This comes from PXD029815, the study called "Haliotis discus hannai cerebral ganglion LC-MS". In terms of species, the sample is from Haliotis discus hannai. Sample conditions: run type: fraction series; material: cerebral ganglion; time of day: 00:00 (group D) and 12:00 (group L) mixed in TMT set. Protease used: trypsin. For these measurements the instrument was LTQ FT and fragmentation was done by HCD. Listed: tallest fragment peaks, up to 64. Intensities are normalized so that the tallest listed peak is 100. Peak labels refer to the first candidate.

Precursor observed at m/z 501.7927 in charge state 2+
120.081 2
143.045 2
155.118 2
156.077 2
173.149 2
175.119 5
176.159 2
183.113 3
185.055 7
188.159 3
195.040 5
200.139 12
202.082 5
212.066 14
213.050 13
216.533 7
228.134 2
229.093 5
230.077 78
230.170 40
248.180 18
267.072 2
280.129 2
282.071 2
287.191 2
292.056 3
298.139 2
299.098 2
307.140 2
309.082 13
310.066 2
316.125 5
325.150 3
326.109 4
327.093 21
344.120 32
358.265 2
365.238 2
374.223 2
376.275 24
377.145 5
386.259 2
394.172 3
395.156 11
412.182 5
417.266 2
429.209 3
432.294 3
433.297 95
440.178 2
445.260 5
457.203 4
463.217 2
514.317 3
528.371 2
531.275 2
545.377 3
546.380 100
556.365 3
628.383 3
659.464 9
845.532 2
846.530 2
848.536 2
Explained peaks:
y1: 376.28
y2: 433.30
y3: 546.38
y4: 659.46
b2: 230.08
b3: 344.12
b4: 457.20
y1-H2O: 358.27
y3-H2O: 528.37
b2-H2O: 212.07
b2-NH3: 213.05
b3-H2O: 326.11
b3-NH3: 327.09
b4-NH3: 440.18
a2: 202.08
a3: 316.13
a4: 429.21
NI-CO internal: 200.14
NI internal: 228.13
NN internal: 229.09
intact tag: 230.17
Assignment: DNNILGK(tmt) - very strong
Theoretical neutral mass: 1001.5708 Da
Error: -0.0 ppm
Share of listed intensity explained: 75%
Order not shown by the fragments: D1-N2